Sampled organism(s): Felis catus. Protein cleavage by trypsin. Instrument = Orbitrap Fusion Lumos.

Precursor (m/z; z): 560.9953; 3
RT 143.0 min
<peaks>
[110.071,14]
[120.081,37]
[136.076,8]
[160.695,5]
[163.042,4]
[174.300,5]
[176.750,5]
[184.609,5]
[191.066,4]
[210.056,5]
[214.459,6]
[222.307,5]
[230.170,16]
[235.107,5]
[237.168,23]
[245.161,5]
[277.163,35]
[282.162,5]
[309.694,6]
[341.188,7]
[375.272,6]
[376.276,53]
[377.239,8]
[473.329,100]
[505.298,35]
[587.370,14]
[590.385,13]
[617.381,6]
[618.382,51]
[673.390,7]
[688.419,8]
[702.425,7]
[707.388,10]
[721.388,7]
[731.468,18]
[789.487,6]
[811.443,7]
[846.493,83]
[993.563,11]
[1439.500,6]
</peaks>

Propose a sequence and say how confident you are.
* (+229.16)-FQILDFTNPK(+229.16)	near certain, 99%

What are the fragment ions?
{"imm(F)": 120.081, "whole tag": 230.170, "y2 2+": 237.168, "y1": 376.276, "b1": 377.239, "y2": 473.329, "b2": 505.298, "y3": 587.370, "a3": 590.385, "b3": 618.382, "y4": 688.419, "b4": 731.468, "b5": 846.493, "b6": 993.563}